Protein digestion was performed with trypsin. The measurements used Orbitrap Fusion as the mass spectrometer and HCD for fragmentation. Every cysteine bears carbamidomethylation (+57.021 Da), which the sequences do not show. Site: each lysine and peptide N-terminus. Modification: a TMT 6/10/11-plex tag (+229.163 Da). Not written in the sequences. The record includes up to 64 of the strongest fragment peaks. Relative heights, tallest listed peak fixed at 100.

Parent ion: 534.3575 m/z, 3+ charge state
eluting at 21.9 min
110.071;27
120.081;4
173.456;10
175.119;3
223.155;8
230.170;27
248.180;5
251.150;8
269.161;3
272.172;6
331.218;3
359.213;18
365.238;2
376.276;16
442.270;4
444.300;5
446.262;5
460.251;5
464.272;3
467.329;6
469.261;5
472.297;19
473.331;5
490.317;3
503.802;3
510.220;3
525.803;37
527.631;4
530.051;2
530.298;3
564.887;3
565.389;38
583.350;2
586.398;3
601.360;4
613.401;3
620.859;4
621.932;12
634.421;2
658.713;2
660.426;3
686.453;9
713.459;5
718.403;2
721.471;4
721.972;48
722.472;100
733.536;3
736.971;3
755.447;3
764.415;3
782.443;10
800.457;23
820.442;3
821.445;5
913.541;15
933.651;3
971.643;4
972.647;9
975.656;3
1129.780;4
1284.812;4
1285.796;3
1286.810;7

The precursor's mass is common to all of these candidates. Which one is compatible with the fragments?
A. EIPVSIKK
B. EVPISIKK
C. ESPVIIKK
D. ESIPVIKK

A

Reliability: 99%
Annotation:
565.389 → y6++
230.170 → tag ion
472.297 → b2
359.213 → b1
376.276 → y1
621.932 → y7++
467.329 → y4++
444.300 → a2
1129.780 → y6
331.218 → a1
933.651 → y4
613.401 → b7++
755.447 → b5
733.536 → y2